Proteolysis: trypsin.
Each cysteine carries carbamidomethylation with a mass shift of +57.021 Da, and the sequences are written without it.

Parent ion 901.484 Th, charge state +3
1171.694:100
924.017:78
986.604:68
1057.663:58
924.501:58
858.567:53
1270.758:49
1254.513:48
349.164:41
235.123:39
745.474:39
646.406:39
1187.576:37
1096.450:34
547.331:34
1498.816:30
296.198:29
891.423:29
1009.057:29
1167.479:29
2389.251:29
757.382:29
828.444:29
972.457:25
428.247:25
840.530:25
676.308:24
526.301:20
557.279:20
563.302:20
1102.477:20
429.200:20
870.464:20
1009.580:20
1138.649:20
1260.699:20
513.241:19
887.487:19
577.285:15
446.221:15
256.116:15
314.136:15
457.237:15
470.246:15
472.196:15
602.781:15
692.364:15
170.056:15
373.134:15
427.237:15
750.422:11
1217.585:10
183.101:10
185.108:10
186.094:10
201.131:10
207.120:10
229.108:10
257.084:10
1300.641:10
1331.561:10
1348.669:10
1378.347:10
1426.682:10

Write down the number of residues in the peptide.
Residue count: 26.

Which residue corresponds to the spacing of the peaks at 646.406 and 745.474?
It works out to 99.068, which fits valine (V) (residue mass 99.068).

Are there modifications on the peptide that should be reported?
No, there is none to report.

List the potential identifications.
LSLNEEGIPHNPMVNAGAIVVSSLIK
Certainty: 0.99

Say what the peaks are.
ion	m/z
b2	201.131
b3-H2O	296.198
int. PHN	349.164
int. NEE	373.134
b4	428.247
int. EEGI	429.200
int. PMVNA	513.241
y5	547.331
b5	557.279
b11++	602.781
y6	646.406
int. PHNPMV	676.308
y7	745.474
b14-H2O++	757.382
y8-H2O	840.530
y8	858.567
y18++	924.017
y10	986.604
y20++	1009.057
y11	1057.663
y12	1171.694
b11-NH3	1187.576
y13	1270.758
y15	1498.816
y23	2389.251